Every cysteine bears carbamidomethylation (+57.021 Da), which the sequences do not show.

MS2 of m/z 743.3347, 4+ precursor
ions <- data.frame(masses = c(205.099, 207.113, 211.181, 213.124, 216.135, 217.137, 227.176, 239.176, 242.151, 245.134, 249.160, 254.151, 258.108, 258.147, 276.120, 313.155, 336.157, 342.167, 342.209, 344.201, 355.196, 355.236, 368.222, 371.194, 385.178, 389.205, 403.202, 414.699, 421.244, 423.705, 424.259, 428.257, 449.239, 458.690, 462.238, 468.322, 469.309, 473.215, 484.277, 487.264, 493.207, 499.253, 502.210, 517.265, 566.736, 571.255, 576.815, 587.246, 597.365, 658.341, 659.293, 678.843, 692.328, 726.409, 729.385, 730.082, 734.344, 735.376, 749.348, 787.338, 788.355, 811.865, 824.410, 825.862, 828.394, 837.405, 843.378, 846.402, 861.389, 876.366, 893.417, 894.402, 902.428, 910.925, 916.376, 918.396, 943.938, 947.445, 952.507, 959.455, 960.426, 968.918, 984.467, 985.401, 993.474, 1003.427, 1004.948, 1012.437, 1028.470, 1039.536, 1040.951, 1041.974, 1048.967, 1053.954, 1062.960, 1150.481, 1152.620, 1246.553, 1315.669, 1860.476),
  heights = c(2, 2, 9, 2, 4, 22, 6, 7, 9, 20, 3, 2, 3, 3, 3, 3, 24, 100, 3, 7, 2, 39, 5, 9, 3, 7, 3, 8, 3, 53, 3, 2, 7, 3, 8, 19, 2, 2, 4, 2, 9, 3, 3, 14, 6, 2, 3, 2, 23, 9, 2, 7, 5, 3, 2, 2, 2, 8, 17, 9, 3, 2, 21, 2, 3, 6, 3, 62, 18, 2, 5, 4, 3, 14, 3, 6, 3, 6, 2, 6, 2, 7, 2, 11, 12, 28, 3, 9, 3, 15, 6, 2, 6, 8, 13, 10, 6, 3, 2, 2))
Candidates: {"NSNRADEESFVAERDDTSTPGTEWEK": "99%"}
Modifications: none; Matched intensity: 37%; Bond coverage: 13 of 25; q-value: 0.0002; Precursor neutral mass: 2969.310 Da; Stretches of unproven order: N1-E7, E13-D16, T22-E23, W24-K26
Peak identities:
462.24	y3
692.33	y5
749.35	y6
846.40	y7
423.71	y7^2
947.45	y8
825.86	y14^2
861.39	y15^2
910.93	y16^2
984.47	y17^2
787.34	b7
916.38	b8
458.69	b8^2
1003.43	b9
502.21	b9^2
1150.48	b10
918.40	b16^2
968.92	b17^2
1012.44	b18^2
1062.96	b19^2
258.15	y2-18
828.39	y7-18
414.70	y7-18^2
985.40	b9-18
493.21	b9-18^2
566.74	b10-18^2
1053.95	b19-18^2
571.26	int PGTEW

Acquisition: Source organism: Nematostella vectensis. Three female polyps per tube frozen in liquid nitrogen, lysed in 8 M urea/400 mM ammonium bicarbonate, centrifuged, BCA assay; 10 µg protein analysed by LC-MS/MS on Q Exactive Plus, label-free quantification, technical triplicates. Proteins were proteolysed with trypsin. Fragmentation technique: HCD.